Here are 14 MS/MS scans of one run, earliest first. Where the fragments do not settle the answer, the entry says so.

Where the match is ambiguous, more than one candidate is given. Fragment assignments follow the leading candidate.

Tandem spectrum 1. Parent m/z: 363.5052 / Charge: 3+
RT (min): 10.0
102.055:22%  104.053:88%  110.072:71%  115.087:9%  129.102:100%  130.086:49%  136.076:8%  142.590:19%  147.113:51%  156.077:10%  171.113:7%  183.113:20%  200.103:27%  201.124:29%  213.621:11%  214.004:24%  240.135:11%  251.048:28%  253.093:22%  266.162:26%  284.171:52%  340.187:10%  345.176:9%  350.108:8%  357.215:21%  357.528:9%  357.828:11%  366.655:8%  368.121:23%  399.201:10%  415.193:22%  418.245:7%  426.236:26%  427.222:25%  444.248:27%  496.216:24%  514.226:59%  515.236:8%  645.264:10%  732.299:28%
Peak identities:
147.113 → y1
284.171 → y2
142.590 → y2++
399.201 → y3
200.103 → y3++
514.226 → y4
645.264 → y5
732.299 → y6
366.655 → y6++
357.215 → b3
444.248 → b4
129.102 → y1-H2O
130.086 → y1-NH3
266.162 → y2-H2O
496.216 → y4-H2O
240.135 → b2-H2O
340.187 → b3-NH3
426.236 → b4-H2O
427.222 → b4-NH3
213.621 → b4-H2O++
357.828 → prec-NH3+++
253.093 → int DH
368.121 → int DDH
102.055 → imm E
104.053 → imm M
110.072 → imm H
Top hit: KEVSMDDHK (highly likely)
Elemental formula: C44H73N13O17S | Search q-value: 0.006 | Neutral mass: 1087.494 Da

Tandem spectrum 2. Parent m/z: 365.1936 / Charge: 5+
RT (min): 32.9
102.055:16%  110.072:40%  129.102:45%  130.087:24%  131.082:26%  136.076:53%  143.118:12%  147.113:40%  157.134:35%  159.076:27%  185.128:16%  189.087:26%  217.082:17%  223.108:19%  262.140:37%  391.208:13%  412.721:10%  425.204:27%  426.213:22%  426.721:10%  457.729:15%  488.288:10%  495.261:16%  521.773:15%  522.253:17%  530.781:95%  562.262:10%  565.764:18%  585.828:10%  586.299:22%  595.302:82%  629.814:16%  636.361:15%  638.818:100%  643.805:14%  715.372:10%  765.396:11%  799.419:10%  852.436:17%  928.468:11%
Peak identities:
147.113 → y1
585.828 → y9++
129.102 → y1-H2O
130.087 → y1-NH3
102.055 → imm E
110.072 → imm H
136.076 → imm Y
Top hit: GSSYSGLLERHHIHTK (about even)
Neutral mass: 1820.932 Da

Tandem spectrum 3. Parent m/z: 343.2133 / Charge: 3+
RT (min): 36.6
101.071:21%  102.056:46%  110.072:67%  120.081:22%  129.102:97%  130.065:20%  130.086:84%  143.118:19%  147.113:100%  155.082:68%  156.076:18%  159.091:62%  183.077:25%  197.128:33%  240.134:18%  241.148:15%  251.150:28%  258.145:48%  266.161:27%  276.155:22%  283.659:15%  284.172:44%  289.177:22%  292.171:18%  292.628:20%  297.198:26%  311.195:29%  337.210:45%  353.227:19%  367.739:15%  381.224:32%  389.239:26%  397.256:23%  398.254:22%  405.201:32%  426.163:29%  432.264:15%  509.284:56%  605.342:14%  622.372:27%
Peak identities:
147.113 → y1
276.155 → y2
389.239 → y3
398.254 → b3
129.102 → y1-H2O
130.086 → y1-NH3
258.145 → y2-H2O
381.224 → b3-NH3
509.284 → b4-NH3
622.372 → b5-NH3
311.195 → b5-H2O++
367.739 → b6-H2O++
432.264 → b7-H2O++
101.071 → a1
337.210 → prec-H2O+++
102.056 → imm E
Top hit: QLRQLLEK (more likely than not)
Neutral mass: 1026.618 Da

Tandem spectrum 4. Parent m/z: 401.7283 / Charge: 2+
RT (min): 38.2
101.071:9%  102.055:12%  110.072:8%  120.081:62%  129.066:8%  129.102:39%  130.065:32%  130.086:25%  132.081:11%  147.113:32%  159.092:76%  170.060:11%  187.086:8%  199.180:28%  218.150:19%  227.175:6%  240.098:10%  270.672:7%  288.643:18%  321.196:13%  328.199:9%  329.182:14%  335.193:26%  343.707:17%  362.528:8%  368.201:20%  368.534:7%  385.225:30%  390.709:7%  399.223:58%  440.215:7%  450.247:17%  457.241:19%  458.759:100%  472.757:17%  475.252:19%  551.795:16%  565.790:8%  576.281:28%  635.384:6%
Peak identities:
147.113 → y1
218.150 → y2
576.281 → y6
288.643 → y6++
227.175 → b2
129.102 → y1-H2O
130.086 → y1-NH3
199.180 → a2
Top hit: LLPCSAAK (about even)
Neutral mass: 801.442 Da

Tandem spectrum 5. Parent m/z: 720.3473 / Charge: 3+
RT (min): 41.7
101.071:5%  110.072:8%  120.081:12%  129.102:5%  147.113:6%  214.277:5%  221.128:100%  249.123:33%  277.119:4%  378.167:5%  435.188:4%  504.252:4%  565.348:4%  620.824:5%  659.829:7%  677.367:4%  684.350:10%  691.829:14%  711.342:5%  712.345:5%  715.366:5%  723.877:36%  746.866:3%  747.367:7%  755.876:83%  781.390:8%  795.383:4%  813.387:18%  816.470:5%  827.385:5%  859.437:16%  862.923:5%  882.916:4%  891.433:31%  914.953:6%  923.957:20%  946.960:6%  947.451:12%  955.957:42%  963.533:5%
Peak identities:
147.113 → y1
565.348 → y4
755.876 → y12++
813.387 → y13++
862.923 → y14++
891.433 → y15++
955.957 → y16++
249.123 → b2
378.167 → b3
435.188 → b4
129.102 → y1-H2O
723.877 → y12-CH4SO++
746.866 → y12-H2O++
747.367 → y12-NH3++
781.390 → y13-CH4SO++
859.437 → y15-CH4SO++
882.916 → y15-NH3++
923.957 → y16-CH4SO++
947.451 → y16-NH3++
221.128 → a2
277.119 → int FE
101.071 → imm Q
120.081 → imm F
Top hit: TFEGVDPQNTSM(+15.99)RDVYRK (highly likely)
Elemental formula: C91H143N27O32S | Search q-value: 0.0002 | Neutral mass: 2158.020 Da

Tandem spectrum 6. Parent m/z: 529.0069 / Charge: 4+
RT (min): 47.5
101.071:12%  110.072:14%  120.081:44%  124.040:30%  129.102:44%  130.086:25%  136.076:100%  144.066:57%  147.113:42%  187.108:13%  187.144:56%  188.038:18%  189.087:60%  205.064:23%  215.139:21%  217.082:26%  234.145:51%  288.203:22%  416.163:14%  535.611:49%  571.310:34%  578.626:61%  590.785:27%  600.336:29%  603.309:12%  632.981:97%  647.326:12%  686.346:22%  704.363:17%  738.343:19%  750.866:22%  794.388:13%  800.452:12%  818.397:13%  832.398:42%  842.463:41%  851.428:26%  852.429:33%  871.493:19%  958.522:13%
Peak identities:
147.113 → y1
234.145 → y2
535.611 → y15+++
578.626 → y16+++
632.981 → y17+++
217.082 → b2
129.102 → y1-H2O
130.086 → y1-NH3
189.087 → a2
136.076 → imm Y
Top hit: DTYEGSRDVLAARANMESK (highly likely)
Elemental formula: C86H141N27O33S | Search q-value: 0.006 | Neutral mass: 2111.998 Da

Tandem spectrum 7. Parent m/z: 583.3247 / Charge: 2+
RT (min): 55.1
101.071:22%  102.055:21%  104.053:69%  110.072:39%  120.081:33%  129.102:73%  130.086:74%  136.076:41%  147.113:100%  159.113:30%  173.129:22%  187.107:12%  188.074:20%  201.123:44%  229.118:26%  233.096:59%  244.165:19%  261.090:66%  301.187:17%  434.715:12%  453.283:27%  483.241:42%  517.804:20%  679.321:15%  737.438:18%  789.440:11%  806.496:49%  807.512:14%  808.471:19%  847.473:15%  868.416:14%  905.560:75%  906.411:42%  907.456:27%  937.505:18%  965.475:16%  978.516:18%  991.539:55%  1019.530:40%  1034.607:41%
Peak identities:
147.113 → y1
244.165 → y5++
806.496 → y7
905.560 → y8
453.283 → y8++
1034.607 → y9
517.804 → y9++
261.090 → b2
679.321 → b5
1019.530 → b9
129.102 → y1-H2O
130.086 → y1-NH3
233.096 → a2
991.539 → a9
201.123 → int EV-CO
229.118 → int EV
102.055 → imm E
104.053 → imm M
136.076 → imm Y
Top hit: MEVYRLGGIK (almost certain)
Elemental formula: C52H88N14O14S | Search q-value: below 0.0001 | Neutral mass: 1164.635 Da

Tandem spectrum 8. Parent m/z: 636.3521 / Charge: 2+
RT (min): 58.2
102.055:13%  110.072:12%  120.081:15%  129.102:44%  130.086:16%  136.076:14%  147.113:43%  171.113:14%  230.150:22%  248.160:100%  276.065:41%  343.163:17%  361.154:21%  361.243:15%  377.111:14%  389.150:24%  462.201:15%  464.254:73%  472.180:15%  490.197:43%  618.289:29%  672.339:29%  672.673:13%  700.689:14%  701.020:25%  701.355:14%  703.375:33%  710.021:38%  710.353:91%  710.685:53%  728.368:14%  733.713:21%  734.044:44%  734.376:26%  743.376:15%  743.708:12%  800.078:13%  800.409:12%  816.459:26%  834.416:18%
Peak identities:
147.113 → y1
703.375 → y6
816.459 → y7
343.163 → b3
129.102 → y1-H2O
130.086 → y1-NH3
102.055 → imm E
Top hit: LDNLLGEVRDK (highly likely)
Elemental formula: C54H94N16O19 | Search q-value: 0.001 | Neutral mass: 1270.690 Da

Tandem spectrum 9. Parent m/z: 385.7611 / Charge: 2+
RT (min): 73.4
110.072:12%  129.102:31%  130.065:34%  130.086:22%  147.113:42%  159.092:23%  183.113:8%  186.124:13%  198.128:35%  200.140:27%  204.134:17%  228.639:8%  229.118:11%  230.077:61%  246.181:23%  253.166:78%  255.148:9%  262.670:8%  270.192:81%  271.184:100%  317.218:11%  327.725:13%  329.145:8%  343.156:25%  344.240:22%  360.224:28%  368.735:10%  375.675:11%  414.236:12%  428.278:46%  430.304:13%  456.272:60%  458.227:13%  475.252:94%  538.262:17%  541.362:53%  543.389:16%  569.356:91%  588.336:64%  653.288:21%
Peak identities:
147.113 → y1
204.134 → y2
317.218 → y3
430.304 → y4
543.389 → y5
129.102 → y1-H2O
130.086 → y1-NH3
186.124 → y2-H2O
200.140 → a2
Top hit: NLLLLGK (highly likely)
Elemental formula: C36H67N9O9 | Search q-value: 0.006 | Neutral mass: 769.508 Da

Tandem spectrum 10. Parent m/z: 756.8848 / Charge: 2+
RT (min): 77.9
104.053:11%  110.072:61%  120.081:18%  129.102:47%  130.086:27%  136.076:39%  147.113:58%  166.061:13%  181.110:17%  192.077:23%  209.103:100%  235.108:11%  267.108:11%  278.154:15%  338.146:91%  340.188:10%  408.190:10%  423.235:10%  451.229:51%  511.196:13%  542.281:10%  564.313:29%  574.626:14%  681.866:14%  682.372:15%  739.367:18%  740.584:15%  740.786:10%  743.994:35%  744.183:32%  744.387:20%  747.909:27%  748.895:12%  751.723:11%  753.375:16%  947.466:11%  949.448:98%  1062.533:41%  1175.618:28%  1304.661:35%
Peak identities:
147.113 → y1
408.190 → y4
511.196 → y5
949.448 → y9
1062.533 → y10
1175.618 → y11
1304.661 → y12
209.103 → b2
338.146 → b3
451.229 → b4
564.313 → b5
129.102 → y1-H2O
130.086 → y1-NH3
181.110 → a2
423.235 → a4
267.108 → int HE
340.188 → int LPE
110.072 → imm H
Top hit: AHEILPELVCCSAK (almost certain)
Elemental formula: C65H109N17O20S2 | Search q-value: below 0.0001 | Neutral mass: 1511.755 Da

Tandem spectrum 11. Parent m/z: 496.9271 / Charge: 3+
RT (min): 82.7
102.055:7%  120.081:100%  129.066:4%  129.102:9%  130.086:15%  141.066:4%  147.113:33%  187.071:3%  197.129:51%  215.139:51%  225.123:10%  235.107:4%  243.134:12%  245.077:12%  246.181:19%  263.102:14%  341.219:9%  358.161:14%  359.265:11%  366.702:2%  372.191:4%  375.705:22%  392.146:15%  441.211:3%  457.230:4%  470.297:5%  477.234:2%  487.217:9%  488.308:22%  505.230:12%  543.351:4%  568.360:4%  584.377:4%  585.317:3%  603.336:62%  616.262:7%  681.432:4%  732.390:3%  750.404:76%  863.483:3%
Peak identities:
147.113 → y1
543.351 → y5
129.102 → y1-H2O
130.086 → y1-NH3
215.139 → y4-NH3++
102.055 → a1
Top hit: EVGEVLCTDPLVSK (about even)
Neutral mass: 1487.759 Da

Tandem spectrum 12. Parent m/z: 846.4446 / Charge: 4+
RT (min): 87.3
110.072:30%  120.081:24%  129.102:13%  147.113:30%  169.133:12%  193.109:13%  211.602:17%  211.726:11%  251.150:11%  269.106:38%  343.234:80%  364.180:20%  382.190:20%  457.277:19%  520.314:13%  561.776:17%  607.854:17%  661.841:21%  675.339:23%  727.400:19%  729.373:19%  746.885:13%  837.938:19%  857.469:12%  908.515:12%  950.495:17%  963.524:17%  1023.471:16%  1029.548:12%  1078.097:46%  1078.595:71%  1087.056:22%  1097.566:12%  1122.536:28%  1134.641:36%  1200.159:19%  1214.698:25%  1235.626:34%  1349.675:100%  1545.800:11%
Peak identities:
147.113 → y1
520.314 → y4
727.400 → y12++
857.469 → y14++
1029.548 → y17++
1087.056 → y18++
251.150 → b2
950.495 → b8
1097.566 → b9
129.102 → y1-H2O
963.524 → y16-NH3++
110.072 → imm H
120.081 → imm F
Top hit: IHVIEQTEFIDDQTFLPHRSTNLQPYIK (highly likely)
Elemental formula: C154H236N40O46 | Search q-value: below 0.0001 | Neutral mass: 3381.749 Da
Probable second peptide in the scan: MGVGRLDMYVLNPVK, charge 2, m/z 846.45; its peaks: y3 343.234, y4 457.277, b7 729.373, b9 1023.471, b11 1235.626, b12 1349.675, b14 1545.800

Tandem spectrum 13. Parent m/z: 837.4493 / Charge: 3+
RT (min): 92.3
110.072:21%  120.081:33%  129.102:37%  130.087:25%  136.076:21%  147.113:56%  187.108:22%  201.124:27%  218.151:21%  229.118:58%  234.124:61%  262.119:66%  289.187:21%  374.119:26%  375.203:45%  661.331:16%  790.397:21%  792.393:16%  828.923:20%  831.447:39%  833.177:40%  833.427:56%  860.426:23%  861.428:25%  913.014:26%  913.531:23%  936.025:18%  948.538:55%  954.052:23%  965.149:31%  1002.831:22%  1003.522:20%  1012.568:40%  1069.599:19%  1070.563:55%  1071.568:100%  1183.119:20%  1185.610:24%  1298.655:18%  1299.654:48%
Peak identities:
147.113 → y1
913.014 → y17++
948.538 → y18++
1012.568 → y19++
374.119 → b3
129.102 → y1-H2O
130.087 → y1-NH3
831.447 → prec-H2O+++
Top hit: EDELQAALLRAEEEGGARAQLLK (about even)
Neutral mass: 2509.326 Da

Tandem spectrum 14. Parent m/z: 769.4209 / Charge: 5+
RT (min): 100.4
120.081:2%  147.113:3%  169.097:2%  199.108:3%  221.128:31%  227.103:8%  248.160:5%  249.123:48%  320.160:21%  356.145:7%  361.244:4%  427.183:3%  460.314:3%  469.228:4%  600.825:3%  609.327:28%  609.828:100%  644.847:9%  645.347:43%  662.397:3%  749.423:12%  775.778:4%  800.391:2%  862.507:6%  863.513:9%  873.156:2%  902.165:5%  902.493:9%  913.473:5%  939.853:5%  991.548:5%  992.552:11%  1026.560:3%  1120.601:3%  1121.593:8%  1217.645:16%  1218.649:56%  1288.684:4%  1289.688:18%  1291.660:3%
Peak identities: -
Top hit: none found
Neutral mass: 3842.068 Da
Several fragments fit a peptide of similar m/z: TFAPEEISAMVLTK, charge 2, m/z 768.90; its peaks: y1 147.113, y2 248.160, b2 249.123, b3 320.160, y3 361.244, y4 460.314, y7 749.423, y8 862.507, y9 991.548, y11 1217.645, y12 1288.684

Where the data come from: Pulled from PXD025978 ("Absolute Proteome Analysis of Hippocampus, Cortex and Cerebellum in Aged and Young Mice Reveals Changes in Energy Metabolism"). Organism(s): Mus musculus. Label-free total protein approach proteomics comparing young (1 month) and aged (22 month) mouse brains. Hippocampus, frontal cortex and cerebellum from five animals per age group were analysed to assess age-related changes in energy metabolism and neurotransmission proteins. Experimental condition: strain: C57BL/10J; extract: SDS lysate, MED FASP LysC and trypsin digest. Digestion protease: trypsin. Instrument = Q Exactive HF; fragmentation = HCD.